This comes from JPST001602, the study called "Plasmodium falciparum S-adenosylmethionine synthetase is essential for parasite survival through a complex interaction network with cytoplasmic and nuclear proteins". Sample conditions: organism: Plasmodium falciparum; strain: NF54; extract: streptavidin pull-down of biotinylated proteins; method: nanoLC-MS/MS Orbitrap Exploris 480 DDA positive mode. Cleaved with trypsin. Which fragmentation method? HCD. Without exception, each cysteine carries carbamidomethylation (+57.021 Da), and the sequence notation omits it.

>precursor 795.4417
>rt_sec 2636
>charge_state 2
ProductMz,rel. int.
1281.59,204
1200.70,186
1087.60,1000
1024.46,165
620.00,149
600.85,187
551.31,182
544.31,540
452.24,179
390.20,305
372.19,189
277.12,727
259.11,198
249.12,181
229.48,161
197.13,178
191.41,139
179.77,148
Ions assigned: none made
Possible identities: no reliable match
Measured neutral mass: 1588.869 Da